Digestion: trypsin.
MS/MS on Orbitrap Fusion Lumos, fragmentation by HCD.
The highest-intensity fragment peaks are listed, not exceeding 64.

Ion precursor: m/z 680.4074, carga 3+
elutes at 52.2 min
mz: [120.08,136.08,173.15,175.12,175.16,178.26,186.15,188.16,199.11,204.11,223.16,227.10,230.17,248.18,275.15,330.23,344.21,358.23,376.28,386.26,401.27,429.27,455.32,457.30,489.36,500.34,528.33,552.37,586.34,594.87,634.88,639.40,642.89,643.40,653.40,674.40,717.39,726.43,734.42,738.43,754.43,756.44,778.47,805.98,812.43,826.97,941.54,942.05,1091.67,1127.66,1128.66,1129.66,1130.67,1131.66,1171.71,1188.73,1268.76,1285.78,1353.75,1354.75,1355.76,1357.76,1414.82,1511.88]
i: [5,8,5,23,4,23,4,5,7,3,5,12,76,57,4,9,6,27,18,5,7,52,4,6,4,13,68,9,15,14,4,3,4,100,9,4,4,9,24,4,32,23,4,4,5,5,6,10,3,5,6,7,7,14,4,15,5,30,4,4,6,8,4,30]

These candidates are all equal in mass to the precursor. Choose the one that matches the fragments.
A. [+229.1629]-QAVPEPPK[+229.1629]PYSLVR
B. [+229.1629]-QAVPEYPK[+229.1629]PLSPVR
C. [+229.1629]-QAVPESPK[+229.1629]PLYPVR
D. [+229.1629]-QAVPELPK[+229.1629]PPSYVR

[+229.1629]-QAVPEPPK[+229.1629]PYSLVR, option A. For the b and y ions, the match counts are 17 for A, 11 for B, 11 for C and 11 for D.

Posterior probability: 0.99
Labelled peaks: 175.12 y1 | 734.42 y6 | 1091.67 y7 | 1188.73 y8 | 594.87 y8^2 | 1285.78 y9 | 643.40 y9^2 | 1414.82 y10 | 1511.88 y11 | 756.44 y11^2 | 805.98 y12^2 | 358.23 b1 | 429.27 b2 | 528.33 b3 | 754.43 b5 | 653.40 b8^2 | 826.97 b11^2 | 717.39 y6-NH3 | 1171.71 y8-NH3 | 1268.76 y9-NH3 | 634.88 y9-NH3^2 | 330.23 a1 | 401.27 a2 | 500.34 a3 | 726.43 a5 | 674.40 prec-H2O^3 | 199.11 internal PE-CO | 227.10 internal PE | 455.32 internal PK[+229.1629] | 552.37 internal PPK[+229.1629] | 778.47 internal PEPPK[+229.1629] | 136.08 imm(Y) | 230.17 intact tag